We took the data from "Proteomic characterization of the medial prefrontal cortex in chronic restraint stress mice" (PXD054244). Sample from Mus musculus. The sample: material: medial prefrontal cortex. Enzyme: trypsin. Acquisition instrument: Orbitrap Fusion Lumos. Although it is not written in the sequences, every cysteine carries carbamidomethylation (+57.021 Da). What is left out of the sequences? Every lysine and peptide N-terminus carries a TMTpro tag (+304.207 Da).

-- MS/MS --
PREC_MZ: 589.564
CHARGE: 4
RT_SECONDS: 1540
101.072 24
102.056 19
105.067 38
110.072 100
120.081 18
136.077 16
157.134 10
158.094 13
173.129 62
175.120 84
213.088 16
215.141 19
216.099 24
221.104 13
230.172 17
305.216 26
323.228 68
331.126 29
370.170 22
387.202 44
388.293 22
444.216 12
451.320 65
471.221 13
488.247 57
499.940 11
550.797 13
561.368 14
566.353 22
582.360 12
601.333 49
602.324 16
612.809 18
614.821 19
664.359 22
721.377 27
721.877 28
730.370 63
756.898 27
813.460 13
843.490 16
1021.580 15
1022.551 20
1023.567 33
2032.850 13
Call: TVQHQDSQVNALEITPDR (99%)
Modified residues: only the fixed ones
Formula: C93[13C]7H164N28[15N]2O35
Matched intensity: 58%
Backbone bonds with an ion: 10 of 17
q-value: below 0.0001
Order not shown by the fragments: T1-S7, P16-D17
Ions assigned: imm. Q 101.072, imm. E 102.056, imm. H 110.072, y1-NH3+ 158.094, y1+ 175.120, internal PD 213.088, internal IT 215.141, internal SQ 216.099, tag ion 305.216, internal QDS 331.126, y3-NH3+ 370.170, y3+ 387.202, y4-NH3+ 471.221, y4+ 488.247, b7++ 550.797, y5+ 601.333, b8++ 614.821, b9++ 664.359, b10++ 721.377, b10++ isotope 721.877, y6+ 730.370, b11++ 756.898